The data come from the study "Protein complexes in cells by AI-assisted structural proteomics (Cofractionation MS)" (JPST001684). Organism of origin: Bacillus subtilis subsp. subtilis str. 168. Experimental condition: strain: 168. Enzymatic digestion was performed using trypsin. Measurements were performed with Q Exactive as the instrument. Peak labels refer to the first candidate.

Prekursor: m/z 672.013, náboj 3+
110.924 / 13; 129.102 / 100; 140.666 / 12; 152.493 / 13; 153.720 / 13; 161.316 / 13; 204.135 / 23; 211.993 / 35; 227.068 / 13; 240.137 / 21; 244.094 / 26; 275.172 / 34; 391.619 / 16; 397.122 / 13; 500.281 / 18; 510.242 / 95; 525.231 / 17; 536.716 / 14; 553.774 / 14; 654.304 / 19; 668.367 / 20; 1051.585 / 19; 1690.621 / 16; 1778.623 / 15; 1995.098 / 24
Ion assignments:
y1-18	129.102
b2-17	227.068
b2	244.094
y2	275.172
y4	500.281
b5-18	525.231
y6	668.367
y10	1051.585
Proposed sequence: QDVEAYEKPASKPAPQQK
Match confidence: high
Alternative assignments: none found
Modified residues: none | Calculated monoisotopic mass: 2013.0167 Da | Intensity explained: 40% | Bonds covered: 5 of 17 | From protein: Dihydrolipoyllysine-residue succinyltransferase component of 2-oxoglutarate dehydrogenase complex (odhB, P16263) | Residues: 154-171 | Neutral mass: 2013.017 Da | Order not shown by the fragments: Q1-D2, V3-K8, P9-K12, P13-A14, P15-Q16, Q17-K18